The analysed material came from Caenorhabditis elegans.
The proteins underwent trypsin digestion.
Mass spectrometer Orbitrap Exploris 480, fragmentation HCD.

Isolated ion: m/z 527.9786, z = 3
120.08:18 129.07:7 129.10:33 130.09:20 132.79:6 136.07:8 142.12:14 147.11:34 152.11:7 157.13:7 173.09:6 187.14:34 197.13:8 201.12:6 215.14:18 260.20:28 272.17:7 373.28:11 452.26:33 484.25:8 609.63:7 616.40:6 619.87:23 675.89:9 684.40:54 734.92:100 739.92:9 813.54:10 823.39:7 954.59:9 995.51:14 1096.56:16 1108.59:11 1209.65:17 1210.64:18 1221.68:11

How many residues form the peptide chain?
13 residues.

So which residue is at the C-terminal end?
That is lysine (K).

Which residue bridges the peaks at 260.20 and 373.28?
Peak-to-peak difference 113.08; matches leucine or isoleucine (L/I), residue mass 113.08.

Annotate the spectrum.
{"y1-H2O": 129.10, "y1-NH3": 130.09, "y1": 147.11, "y3++": 187.14, "b2-H2O": 197.13, "b2": 215.14, "y2": 260.20, "y3": 373.28, "b8++": 484.25, "y10++": 619.87, "y11-NH3++": 675.89, "y11++": 684.40, "y12++": 734.92, "y8": 954.59, "b10": 1209.65, "b10 13C": 1210.64}

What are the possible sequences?
LTEQRPELLEIIK
Probability correct: 0.99

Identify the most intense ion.
Identity of m/z 734.92: y12++ - the last 12 residues (TEQRPELLEIIK), charge 2+.

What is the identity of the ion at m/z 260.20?
At m/z 260.20 the ion is y2, which denotes the last 2 residues (IK), charge 1+.